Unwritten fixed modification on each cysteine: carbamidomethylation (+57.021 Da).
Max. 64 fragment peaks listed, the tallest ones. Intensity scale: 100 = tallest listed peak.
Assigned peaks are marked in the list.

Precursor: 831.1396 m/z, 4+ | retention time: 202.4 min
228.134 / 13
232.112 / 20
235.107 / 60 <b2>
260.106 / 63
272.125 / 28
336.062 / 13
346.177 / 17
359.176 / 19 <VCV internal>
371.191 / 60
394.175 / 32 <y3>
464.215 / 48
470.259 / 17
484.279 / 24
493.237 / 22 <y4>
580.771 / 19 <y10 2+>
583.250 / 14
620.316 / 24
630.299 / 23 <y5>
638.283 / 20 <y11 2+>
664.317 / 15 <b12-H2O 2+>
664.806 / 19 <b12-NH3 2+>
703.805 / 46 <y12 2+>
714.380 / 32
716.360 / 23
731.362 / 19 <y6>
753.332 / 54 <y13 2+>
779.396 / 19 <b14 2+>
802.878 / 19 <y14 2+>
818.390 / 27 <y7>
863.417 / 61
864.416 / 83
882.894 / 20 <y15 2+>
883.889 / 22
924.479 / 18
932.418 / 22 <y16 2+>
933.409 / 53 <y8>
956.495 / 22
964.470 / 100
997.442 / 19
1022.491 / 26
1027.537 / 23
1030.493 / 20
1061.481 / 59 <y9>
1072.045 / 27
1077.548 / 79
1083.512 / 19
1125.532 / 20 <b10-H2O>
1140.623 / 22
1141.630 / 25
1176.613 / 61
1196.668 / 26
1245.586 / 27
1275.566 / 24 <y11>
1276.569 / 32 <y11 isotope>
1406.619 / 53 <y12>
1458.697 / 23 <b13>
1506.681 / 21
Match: FSVSFQHPVNDSLVCVVMDVQDSTHVSCK
Confidence: confident, 99%
Elemental formula: C142H221N39O47S3; Intensity explained: 40%; Cleavages seen: 15 of 28; Source protein: Mediator of RNA polymerase II transcription subunit 1 (MED1, Q15648); Protein positions: 450-478; Taxon: Homo sapiens; Measured neutral mass: 3320.529 Da

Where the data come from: Biological source: Homo sapiens. Recorded for this sample: strain: LoVo. For digestion, trypsin was used. Fragmentation was done with HCD.